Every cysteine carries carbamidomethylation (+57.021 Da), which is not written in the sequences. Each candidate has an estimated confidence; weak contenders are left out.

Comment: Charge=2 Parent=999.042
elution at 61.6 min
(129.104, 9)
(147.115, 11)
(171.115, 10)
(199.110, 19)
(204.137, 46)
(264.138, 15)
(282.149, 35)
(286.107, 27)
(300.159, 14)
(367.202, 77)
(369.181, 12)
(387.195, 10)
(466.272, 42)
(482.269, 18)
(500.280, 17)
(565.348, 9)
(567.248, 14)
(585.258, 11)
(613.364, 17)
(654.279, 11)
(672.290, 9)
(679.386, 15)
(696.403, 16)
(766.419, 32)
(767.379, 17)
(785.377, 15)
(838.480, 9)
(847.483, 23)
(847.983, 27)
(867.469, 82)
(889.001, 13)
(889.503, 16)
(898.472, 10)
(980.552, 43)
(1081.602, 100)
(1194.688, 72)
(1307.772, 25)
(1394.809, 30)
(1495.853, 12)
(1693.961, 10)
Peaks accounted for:
y1-H2O+: 129.104
y1+: 147.115
internal TP-CO: 171.115
internal TP: 199.110
y2+: 204.137
internal TPT-H2O: 282.149
b3-H2O+: 286.107
internal TPT: 300.159
y3+: 367.202
internal STPT: 387.195
y4+: 466.272
y9-NH3++: 482.269
internal PTTSL: 500.280
y5+: 565.348
b6-H2O+: 585.258
internal PTTSLL: 613.364
b7-H2O+: 672.290
y6+: 679.386
y7+: 766.419
b8-H2O+: 785.377
y16-H2O++: 838.480
y16++: 847.483
y16++ 13C: 847.983
y8+: 867.469
y17-H2O++: 889.001
y17-H2O++ 13C: 889.503
b9-H2O+: 898.472
y9+: 980.552
y10+: 1081.602
y11+: 1194.688
y12+: 1307.772
y13+: 1394.809
y14+: 1495.853
y16+: 1693.961
Candidates, best first:
1. N[Deamidated]STPTTSLLTITSNVVYGK	0.98
Mods: deamidation on N1
Formula: C87H145N21O32
Monoisotopic mass: 1996.0365 Da
Matched intensity: 92%
Cleavages seen: 15 of 18
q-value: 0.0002
Order not fixed by the main ion series: N1-T3, P4-T5

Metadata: Conditions of this sample: material: bacterial cells; medium: meat simulation medium; time: exponential growth phase. The peptides come from proteins digested with trypsin. The instrument was Q Exactive HF-X, and the fragmentation method was HCD.